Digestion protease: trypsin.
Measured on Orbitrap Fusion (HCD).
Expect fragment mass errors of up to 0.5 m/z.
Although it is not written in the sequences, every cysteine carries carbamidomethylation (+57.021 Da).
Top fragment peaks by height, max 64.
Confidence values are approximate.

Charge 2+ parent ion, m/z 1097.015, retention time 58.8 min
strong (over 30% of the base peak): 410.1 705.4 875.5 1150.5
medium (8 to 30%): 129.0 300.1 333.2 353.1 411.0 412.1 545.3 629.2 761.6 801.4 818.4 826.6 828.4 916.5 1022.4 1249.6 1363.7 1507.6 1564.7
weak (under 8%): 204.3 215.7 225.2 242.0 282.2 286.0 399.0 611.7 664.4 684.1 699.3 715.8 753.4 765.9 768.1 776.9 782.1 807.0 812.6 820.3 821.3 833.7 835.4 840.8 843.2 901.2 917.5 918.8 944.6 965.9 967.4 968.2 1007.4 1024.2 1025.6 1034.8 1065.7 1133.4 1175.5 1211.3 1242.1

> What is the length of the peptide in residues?
21 residues in total.

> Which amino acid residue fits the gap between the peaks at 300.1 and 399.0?
Gap 98.9: valine (V), residue mass 99.1.

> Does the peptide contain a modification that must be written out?
Modifications to report: none.

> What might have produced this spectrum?
1. EIGVETGGSNVQFGICPDTGR, almost certain

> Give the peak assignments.
mz,ion
225.2,b2-H2O
282.2,b3-H2O
300.1,b3
333.2,y3
399.0,b4
545.3,y5
629.2,b6
705.4,y6
801.4,y7-NH3
818.4,y7
875.5,y8
1022.4,y9
1133.4,y10-NH3
1150.5,y10
1249.6,y11
1363.7,y12
1507.6,y14
1564.7,y15

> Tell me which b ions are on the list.
b3, b4 and b6.

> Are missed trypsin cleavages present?
None present.

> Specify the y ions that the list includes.
y3, y5, y6, y7, y8, y9, y10, y11, y12, y14 and y15.